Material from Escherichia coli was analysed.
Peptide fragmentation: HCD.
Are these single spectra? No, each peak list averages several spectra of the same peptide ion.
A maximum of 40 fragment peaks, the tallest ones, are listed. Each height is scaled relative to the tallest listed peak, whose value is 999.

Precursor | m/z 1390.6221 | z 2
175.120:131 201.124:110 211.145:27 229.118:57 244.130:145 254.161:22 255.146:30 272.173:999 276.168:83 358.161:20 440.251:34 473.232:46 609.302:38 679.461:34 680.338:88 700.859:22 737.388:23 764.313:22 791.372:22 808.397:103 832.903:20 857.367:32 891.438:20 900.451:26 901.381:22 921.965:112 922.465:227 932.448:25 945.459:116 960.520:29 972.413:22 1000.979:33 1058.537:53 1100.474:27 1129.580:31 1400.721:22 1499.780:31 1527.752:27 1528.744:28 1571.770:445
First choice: DIEENYHAQFM[Oxidation]EQALHQAGFETR (confident)
Calculated mass: 2779.2296 Da
Share of listed intensity explained: 28%
Cleavages seen: 14 of 22
Protein: Bifunctional glutathionylspermidine synthetase/amidase (gss, P0AES0)
Peaks accounted for: {"175.120": "y1", "945.459": "y8", "201.124": "a2", "808.397": "y7", "680.338": "y6", "276.168": "y2", "229.118": "b2", "1058.537": "y9", "609.302": "y5", "1129.580": "y10", "1100.474": "b9", "901.381": "b7", "972.413": "b8", "764.313": "b6", "791.372": "y7-NH3", "358.161": "b3"}